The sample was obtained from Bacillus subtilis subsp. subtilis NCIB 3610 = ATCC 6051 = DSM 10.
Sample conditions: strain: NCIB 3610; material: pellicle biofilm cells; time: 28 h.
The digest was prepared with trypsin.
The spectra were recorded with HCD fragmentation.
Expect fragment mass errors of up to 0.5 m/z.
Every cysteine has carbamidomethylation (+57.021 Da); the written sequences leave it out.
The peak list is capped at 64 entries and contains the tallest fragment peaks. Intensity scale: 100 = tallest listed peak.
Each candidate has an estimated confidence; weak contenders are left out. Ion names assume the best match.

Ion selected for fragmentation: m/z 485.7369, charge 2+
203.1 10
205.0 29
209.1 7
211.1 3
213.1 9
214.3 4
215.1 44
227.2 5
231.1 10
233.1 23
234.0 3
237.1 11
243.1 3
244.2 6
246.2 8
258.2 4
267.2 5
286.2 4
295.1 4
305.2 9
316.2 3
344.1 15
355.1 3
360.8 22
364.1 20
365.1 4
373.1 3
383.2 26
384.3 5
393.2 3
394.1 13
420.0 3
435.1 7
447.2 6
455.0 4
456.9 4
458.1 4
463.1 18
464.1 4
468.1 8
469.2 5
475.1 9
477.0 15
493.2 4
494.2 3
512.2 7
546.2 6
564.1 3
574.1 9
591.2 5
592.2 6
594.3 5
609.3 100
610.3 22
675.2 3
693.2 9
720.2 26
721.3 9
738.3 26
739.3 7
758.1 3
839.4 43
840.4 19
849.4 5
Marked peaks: y2 +VK 246.2; y3 +H 383.2; y4 +E 512.2; y5 +P 609.3; y5(2+) 305.2; y6 +E 738.3; y7 +T 839.4; b2 +MT 233.1; y5-H2O 591.2; b2-H2O 215.1; b3-H2O 344.1; a2 205.0; parent-H2O(2+) 477.0; y3 iso1 384.3; y5 iso1 610.3; y6 iso1 739.3; y7 iso1 840.4
ID: MTEPEHVK
Confidence: 0.99
Also possible: n/a
Mods: none; Chemical formula: C41H67N11O14S; Monoisotopic mass: 969.4590 Da; Precursor error: +0.3 ppm; Backbone bonds with an ion: 6 of 7; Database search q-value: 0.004; Organism: Bacillus subtilis; Precursor neutral mass: 969.459 Da; Cleavage: one end was not made by the enzyme